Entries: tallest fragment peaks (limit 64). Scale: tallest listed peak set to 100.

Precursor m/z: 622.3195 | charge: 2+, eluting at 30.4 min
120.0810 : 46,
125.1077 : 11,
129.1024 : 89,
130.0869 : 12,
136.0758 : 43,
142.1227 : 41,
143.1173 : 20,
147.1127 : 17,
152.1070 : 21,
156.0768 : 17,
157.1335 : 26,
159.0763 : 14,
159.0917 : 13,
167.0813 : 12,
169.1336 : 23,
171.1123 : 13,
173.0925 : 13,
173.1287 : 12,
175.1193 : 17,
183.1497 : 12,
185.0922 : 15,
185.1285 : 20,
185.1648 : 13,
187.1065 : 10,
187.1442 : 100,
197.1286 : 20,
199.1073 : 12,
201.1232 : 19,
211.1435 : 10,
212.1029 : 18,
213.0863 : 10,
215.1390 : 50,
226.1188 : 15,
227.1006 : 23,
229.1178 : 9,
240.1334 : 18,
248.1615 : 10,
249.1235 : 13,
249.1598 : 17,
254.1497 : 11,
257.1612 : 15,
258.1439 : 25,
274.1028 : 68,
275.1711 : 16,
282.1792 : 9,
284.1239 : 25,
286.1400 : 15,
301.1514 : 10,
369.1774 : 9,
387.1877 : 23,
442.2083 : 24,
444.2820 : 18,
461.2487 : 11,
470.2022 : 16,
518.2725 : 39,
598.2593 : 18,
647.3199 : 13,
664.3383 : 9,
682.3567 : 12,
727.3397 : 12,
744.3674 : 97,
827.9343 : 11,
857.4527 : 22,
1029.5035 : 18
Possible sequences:
1. LTGDLPEGWQK: 0.99
Molecular formula: C56H86N14O18
Error: -0.0 ppm
Explained intensity: 53%
Bond coverage: 8 of 10
From protein: Transketolase (AA0117_g10741, A0A177DW17)
Location: 334-344
Neutral mass: 1242.624 Da
Order not shown by the fragments: L1-T2, G3-D4
What each peak is:
- y1, 147.11
- y2, 275.17
- y3, 461.25
- y4, 518.27
- y5, 647.32
- y6, 744.37
- y7, 857.45
- y9, 1029.50
- b2, 215.14
- b4, 387.19
- y1-H2O, 129.10
- y1-NH3, 130.09
- y2-H2O, 257.16
- y2-NH3, 258.14
- y6-NH3, 727.34
- b2-H2O, 197.13
- b3-H2O, 254.15
- b4-H2O, 369.18
- a2, 187.14
- int TGD, 274.10
- int PEG, 284.12
- int GDL, 286.14
- int PEGW, 470.20
- int PEGWQ, 598.26
- imm(W), 159.09

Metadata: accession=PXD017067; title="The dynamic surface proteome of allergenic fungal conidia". The sample: organism: Alternaria alternata; material: resting conidia. For digestion, trypsin was used. The measurements were made on Q Exactive.